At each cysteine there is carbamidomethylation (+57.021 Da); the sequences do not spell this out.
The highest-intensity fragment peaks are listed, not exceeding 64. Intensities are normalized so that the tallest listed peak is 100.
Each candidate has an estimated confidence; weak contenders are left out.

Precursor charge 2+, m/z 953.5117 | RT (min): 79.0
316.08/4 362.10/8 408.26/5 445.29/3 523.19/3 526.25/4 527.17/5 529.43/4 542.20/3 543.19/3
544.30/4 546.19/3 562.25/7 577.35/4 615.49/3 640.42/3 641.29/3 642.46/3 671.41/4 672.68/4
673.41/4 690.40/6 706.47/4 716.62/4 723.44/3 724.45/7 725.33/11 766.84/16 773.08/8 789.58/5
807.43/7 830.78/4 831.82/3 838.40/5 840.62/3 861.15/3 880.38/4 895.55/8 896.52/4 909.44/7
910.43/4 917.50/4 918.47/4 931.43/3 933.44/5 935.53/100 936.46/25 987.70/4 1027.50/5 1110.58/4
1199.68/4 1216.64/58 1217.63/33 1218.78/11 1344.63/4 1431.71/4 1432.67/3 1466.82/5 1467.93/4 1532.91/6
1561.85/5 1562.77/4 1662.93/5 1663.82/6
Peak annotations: {"y5": 529.43, "y11": 1216.64, "y12 +K": 1344.63, "b3 +FVD": 362.10, "b5 +LS": 562.25, "b6 +K": 690.40, "b13^2+": 725.33, "b14 +I": 1561.85, "b15 +T": 1662.93, "y11-NH3": 1199.68, "b5-H2O": 544.30, "b6-NH3": 673.41, "y11 M+1": 1217.63, "b14 M+1": 1562.77, "b15 M+1": 1663.82}
Suggested sequence: FVDLSKPENFEAAITPK
Match confidence: 0.90
Next best: none found
Modifications: none
Molecular formula: C88H136N20O27
Precursor error: +10.7 ppm
Intensity explained: 32%
Bonds covered: 7 of 16
From protein: Cys/Met metabolism PLP-dependent enzyme (MXAN_2035, Q1DAQ9)
Protein's organism: Myxococcus xanthus
Precursor neutral mass: 1905.009 Da
Cleavage: one end was not made by the enzyme
Residues whose order the peaks leave open: F1-D3, L4-S5, P7-A12, P16-K17

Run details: The sample originates from Myxococcus xanthus DK 1622. Colony cells at interaction zone scraped from CTT agar, sonicated in PBS, reduced/alkylated, filter desalted, trypsin in-solution digest, ZipTip C18; nano-LC C18 (Reprosil) 120 min gradient, LTQ Orbitrap Velos Pro, DDA top10 CID. The protein sample was treated with trypsin for digestion. Fragmentation: CID; instrument: LTQ Orbitrap Velos. Fragment tolerance: 0.5 m/z.